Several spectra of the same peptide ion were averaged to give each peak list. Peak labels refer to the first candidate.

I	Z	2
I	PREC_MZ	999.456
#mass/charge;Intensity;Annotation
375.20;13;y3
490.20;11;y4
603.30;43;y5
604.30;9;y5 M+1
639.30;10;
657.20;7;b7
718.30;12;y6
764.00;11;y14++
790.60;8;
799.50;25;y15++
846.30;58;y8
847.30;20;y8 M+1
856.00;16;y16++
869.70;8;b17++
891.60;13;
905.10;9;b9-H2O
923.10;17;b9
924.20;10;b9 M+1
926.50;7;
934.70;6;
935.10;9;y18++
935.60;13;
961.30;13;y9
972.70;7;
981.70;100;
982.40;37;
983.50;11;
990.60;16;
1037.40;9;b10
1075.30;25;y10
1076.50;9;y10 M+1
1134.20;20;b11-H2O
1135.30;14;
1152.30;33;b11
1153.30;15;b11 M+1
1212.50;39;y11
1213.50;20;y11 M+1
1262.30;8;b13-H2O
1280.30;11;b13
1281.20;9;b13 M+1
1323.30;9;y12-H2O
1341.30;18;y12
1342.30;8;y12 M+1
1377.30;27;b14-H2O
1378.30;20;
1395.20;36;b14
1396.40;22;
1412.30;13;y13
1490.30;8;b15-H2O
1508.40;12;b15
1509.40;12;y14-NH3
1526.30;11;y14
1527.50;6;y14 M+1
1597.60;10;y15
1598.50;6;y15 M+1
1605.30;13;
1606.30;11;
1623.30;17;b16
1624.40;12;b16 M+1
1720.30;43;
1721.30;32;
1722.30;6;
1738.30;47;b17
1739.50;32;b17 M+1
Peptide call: ESAIANAEHNDGADIDDLK [0.99]
Modifications: none; Chemical formula: C81H128N24O35; Theoretical neutral mass: 1996.8974 Da; Share of listed intensity explained: 67%; Bond coverage: 15 of 18; Protein match: Large ribosomal subunit protein uL22 (rplV, P61175); Protein positions: 52-70

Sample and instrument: The analysed material came from Escherichia coli. Fragmented by CID. Fragment tolerance: 0.5 m/z.